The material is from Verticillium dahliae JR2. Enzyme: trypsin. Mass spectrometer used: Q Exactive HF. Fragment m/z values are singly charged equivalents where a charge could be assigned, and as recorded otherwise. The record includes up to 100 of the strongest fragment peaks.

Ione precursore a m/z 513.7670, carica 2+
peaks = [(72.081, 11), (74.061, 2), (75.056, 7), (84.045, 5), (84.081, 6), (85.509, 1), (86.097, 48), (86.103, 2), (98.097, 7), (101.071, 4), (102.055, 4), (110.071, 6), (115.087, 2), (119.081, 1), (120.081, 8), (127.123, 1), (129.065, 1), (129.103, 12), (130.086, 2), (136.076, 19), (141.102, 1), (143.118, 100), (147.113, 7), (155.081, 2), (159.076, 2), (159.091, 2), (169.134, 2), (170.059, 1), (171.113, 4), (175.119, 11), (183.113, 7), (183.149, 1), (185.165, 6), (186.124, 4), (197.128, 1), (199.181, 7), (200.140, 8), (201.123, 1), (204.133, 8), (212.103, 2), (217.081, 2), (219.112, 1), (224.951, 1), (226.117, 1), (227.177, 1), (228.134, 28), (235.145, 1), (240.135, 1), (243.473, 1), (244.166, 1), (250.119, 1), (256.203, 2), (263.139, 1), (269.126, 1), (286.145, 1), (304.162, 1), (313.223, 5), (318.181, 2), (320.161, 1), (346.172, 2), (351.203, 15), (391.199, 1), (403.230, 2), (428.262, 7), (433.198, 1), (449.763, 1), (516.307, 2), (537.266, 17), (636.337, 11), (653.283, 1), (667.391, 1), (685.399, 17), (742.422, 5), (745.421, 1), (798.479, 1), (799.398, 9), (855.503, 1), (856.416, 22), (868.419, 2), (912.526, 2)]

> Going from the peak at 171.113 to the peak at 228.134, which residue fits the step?
The peaks are 57.021 apart, matching glycine (G) with residue mass 57.021.

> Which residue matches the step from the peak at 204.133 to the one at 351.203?
The difference is 147.070, which corresponds to phenylalanine (F), residue mass 147.068.

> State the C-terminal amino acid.
K = lysine.

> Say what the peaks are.
147.113 -> y1+ +K | 204.133 -> y2+ +G | 351.203 -> y3+ +F | 537.266 -> y5+ +GE | 636.337 -> y6+ +V | 799.398 -> y7+ +Y | 856.416 -> y8+ +G | 171.113 -> b1+ +(cam)-I | 228.134 -> b2+ +G | 391.199 -> b3+ +Y | 129.103 -> y1-H2O+ | 130.086 -> y1-NH3+ | 186.124 -> y2-H2O+ | 143.118 -> a1+ | 200.140 -> a2+ | 235.145 -> internal-YV-CO | 263.139 -> internal-YV | 320.161 -> internal-GYV | 72.081 -> immonium V | 84.045 -> immonium E-H2O | 84.081 -> immonium K-NH3 | 86.097 -> immonium L/I | 102.055 -> immonium E | 120.081 -> immonium F | 136.076 -> immonium Y

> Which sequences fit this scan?
(cam)-IGYVGEFGK 85%

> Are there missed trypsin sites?
None.

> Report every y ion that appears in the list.
y1, y2, y3, y5, y6, y7 and y8.

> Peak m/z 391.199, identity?
m/z: 391.199 | Ion: b3+ | Description: the first 3 residues (IGY), charge 1+